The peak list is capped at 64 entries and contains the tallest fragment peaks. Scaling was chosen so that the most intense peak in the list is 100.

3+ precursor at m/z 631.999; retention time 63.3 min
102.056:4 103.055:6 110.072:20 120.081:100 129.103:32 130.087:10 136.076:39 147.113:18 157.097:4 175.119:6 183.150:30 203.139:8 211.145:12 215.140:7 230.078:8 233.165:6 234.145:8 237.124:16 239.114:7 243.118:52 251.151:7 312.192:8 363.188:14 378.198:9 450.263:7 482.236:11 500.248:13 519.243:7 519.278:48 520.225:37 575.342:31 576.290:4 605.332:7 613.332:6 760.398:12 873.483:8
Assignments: 110.07 -> immonium H | 120.08 -> immonium F | 129.10 -> y1-H2O | 130.09 -> y1-NH3 | 136.08 -> immonium Y | 147.11 -> y1 | 183.15 -> a2 | 211.15 -> b2 | 215.14 -> internal IT | 230.08 -> internal DN | 239.11 -> internal HT | 251.15 -> internal IH | 312.19 -> internal PIT | 363.19 -> y3 | 482.24 -> y4-H2O | 500.25 -> y4 | 613.33 -> y5 | 760.40 -> y6 | 873.48 -> y7
What it could be:
1) IPITYDNGFLFIHTDK (90%)
Mods: none
Calculated mass: 1892.9672 Da
Share of listed intensity explained: 58%
Bond coverage: 7 of 15
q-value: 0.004
Protein match: Complement C5 (C5, A0A9L0RMF3)
Location: 117-132
Organism: Equus caballus
Residues the ladder does not order: I1-P2, I3-F9, T14-D15

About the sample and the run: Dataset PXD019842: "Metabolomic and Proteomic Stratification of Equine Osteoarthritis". Sample: Equus caballus. Experimental condition: material: synovial fluid; extract: ProteoMiner depleted. Digestion protease: trypsin. The mass spectrometer was Q Exactive.